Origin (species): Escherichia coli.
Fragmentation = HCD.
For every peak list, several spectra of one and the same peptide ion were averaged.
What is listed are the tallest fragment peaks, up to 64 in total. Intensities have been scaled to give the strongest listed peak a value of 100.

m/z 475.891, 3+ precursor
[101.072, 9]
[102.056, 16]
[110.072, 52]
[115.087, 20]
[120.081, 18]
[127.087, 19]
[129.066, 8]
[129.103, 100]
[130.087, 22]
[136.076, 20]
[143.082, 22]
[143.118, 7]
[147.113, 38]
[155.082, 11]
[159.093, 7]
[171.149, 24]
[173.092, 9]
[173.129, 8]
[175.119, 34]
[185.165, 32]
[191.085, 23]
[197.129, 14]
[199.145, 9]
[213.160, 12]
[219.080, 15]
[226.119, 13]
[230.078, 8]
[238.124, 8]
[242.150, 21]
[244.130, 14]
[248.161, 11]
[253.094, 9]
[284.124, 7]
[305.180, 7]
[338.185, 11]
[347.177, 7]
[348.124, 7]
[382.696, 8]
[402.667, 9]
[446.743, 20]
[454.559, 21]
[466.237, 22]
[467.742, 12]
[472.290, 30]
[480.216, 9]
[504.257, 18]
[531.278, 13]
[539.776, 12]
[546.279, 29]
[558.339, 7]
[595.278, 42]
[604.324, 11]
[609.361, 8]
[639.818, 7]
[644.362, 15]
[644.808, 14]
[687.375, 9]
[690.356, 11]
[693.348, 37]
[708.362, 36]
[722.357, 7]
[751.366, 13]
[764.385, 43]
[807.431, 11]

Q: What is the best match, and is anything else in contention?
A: M[Oxidation]AEAN[Deamidated]KAFAHYR 0.99

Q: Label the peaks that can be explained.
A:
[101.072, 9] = ?
[102.056, 16] = immonium E
[110.072, 52] = immonium H
[115.087, 20] = ?
[120.081, 18] = immonium F
[127.087, 19] = ?
[129.066, 8] = ?
[129.103, 100] = ?
[130.087, 22] = ?
[136.076, 20] = immonium Y
[143.082, 22] = ?
[143.118, 7] = ?
[147.113, 38] = ?
[155.082, 11] = b2-CH4SO
[159.093, 7] = ?
[171.149, 24] = ?
[173.092, 9] = ?
[173.129, 8] = ?
[175.119, 34] = y1
[185.165, 32] = ?
[191.085, 23] = a2
[197.129, 14] = ?
[199.145, 9] = ?
[213.160, 12] = ?
[219.080, 15] = b2
[226.119, 13] = ?
[230.078, 8] = ?
[238.124, 8] = y3^2
[242.150, 21] = ?
[244.130, 14] = ?
[248.161, 11] = ?
[253.094, 9] = ?
[284.124, 7] = b3-CH4SO
[305.180, 7] = ?
[338.185, 11] = y2
[347.177, 7] = y5^2
[348.124, 7] = b3
[382.696, 8] = y6^2
[402.667, 9] = ?
[446.743, 20] = y7^2
[454.559, 21] = parent-CH4SO^3
[466.237, 22] = ?
[467.742, 12] = ?
[472.290, 30] = ?
[480.216, 9] = ?
[504.257, 18] = y8^2
[531.278, 13] = ?
[539.776, 12] = y9^2
[546.279, 29] = y4
[558.339, 7] = ?
[595.278, 42] = ?
[604.324, 11] = ?
[609.361, 8] = ?
[639.818, 7] = y11^2
[644.362, 15] = ?
[644.808, 14] = ?
[687.375, 9] = ?
[690.356, 11] = ?
[693.348, 37] = y5
[708.362, 36] = ?
[722.357, 7] = ?
[751.366, 13] = ?
[764.385, 43] = y6
[807.431, 11] = ?

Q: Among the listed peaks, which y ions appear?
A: y1, y2, y3, y4, y5, y6, y7, y8, y9 and y11.